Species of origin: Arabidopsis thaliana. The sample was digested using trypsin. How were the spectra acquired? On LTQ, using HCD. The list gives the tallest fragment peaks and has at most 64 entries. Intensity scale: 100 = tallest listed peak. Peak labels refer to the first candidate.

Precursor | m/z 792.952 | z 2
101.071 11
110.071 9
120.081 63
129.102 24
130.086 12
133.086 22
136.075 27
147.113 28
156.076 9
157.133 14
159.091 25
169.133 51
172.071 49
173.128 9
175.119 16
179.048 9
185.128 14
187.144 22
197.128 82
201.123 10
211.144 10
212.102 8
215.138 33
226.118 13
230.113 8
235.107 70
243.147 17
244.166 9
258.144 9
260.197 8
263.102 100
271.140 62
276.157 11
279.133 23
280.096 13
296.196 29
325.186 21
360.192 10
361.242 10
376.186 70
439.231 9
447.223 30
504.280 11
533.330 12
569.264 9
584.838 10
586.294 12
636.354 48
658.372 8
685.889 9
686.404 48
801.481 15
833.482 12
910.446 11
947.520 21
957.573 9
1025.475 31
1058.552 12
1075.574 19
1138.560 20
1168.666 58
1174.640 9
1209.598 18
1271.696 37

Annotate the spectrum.
147.113 y1 +K; 276.157 y2 +E; 686.404 y6; 833.482 y7 +F; 947.520 y8 +N; 1075.574 y9 +Q; 1174.640 y10 +V; 1271.696 y11 +P; 636.354 y11 2+; 685.889 y12 2+ +V; 215.138 b2 +LT; 129.102 y1-H2O; 130.086 y1-NH3; 258.144 y2-H2O; 1058.552 y9-NH3; 197.128 b2-H2O; 296.196 b3-H2O; 187.144 a2; 325.186 int. PVQ; 439.231 int. PVQN; 586.294 int. PVQNF; 101.071 imm. Q; 120.081 imm. F

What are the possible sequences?
LTVPVQNFPSLLEK
How sure: confident